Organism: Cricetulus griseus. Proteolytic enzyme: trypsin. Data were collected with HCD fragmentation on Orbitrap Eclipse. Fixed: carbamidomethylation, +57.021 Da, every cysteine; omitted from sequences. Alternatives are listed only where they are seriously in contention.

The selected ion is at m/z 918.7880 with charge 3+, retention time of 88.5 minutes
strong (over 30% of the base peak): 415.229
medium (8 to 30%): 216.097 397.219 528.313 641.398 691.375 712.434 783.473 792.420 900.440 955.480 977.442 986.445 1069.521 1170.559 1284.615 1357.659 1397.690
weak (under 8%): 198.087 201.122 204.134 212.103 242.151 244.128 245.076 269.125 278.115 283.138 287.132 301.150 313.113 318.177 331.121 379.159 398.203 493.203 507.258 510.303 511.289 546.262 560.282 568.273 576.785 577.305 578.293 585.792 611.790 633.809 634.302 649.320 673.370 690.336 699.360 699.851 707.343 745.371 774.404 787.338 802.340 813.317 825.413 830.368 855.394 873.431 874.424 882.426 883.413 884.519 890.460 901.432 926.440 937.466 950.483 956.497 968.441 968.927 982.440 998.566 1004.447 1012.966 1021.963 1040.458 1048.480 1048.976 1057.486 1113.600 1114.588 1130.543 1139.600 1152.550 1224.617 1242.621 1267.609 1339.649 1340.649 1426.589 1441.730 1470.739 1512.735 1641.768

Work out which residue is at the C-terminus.
K, lysine.

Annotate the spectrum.
  204.134 y2+ +GK
  318.177 y3+ +N
  415.229 y4+ +P
  528.313 y5+ +L
  641.398 y6+ +L
  712.434 y7+ +A
  783.473 y8+ +A
  884.519 y9+ +T
  998.566 y10+ +N
  1113.600 y11+ +D
  1242.621 y12+ +E
  1357.659 y13+ +D
  1470.739 y14+ +I
  900.440 y17++ +NTN
  507.258 b5+
  578.293 b6+ +A
  691.375 b7+ +L
  792.420 b8+ +T
  955.480 b9+ +Y
  1069.521 b10+ +N
  1170.559 b11+ +T
  585.792 b11++
  1284.615 b12+ +N
  1397.690 b13+ +I
  699.360 b13++
  1512.735 b14+ +D
  1641.768 b15+ +E
  986.445 b18++ +DNT
  1021.963 b19++ +A
  1057.486 b20++ +A
  301.150 y3-NH3+
  397.219 y4-H2O+
  398.203 y4-NH3+
  511.289 y5-NH3+
  1224.617 y12-H2O+
  1339.649 y13-H2O+
  1340.649 y13-NH3+
  560.282 b6-H2O+
  673.370 b7-H2O+
  774.404 b8-H2O+
  937.466 b9-H2O+
  1152.550 b11-H2O+
  576.785 b11-H2O++
  1267.609 b12-NH3+
  633.809 b12-H2O++
  634.302 b12-NH3++
  977.442 b18-H2O++
  1012.966 b19-H2O++
  1048.480 b20-H2O++
  1048.976 b20-NH3++
  198.087 internal NT-H2O
  212.103 internal PN
  216.097 internal NT
  244.128 internal TAA
  245.076 internal DE
  269.125 internal PNG
  278.115 internal YN
  287.132 internal NTA
  313.113 internal DNT-H2O
  331.121 internal DNT
  379.159 internal TYN
  493.203 internal YNTN

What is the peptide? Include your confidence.
KGSFSALTYNTNIDEDNTAALLPNGK
Estimated confidence: 99%
Lower-ranked matches: none

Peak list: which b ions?
b5, b6, b7, b8, b9, b10, b11, b12, b13, b14, b15, b18, b19 and b20.